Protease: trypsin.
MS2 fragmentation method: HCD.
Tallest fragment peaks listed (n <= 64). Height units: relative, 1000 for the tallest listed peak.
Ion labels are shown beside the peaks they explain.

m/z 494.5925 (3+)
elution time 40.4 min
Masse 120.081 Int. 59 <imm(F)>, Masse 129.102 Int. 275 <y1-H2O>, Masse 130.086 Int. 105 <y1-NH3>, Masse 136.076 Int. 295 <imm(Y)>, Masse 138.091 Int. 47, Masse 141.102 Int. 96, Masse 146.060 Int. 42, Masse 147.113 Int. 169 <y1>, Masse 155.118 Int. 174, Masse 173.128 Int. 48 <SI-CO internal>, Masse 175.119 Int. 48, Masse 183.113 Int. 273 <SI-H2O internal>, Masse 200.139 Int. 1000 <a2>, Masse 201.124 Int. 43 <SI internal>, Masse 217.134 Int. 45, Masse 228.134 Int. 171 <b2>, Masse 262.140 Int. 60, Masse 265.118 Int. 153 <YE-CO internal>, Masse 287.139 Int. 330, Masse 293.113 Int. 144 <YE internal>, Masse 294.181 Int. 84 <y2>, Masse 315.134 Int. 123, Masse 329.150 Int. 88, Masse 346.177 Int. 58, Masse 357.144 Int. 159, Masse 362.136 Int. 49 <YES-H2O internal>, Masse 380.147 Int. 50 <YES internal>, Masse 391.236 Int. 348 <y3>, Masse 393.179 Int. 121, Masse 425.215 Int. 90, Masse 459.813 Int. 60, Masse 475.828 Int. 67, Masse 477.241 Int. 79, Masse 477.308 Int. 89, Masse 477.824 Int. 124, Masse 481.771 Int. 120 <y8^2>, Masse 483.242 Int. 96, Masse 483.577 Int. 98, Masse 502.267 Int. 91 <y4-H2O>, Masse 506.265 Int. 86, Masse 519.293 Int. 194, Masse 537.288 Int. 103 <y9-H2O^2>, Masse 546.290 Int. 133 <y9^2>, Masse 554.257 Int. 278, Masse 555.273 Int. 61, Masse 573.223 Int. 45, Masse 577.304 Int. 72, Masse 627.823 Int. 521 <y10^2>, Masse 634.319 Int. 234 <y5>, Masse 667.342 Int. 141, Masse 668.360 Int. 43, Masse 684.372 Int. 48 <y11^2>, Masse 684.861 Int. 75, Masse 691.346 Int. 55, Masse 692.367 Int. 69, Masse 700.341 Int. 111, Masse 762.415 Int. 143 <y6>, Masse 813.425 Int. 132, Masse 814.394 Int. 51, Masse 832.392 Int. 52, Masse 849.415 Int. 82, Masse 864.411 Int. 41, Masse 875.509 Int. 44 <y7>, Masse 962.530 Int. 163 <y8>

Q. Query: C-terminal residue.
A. Lysine [K].

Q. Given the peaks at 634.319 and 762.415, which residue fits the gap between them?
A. Peak-to-peak difference 128.096; matches lysine (K), residue mass 128.095.

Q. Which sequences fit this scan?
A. NLYESIKNEPFK
Conf.: near certain
Other contenders: none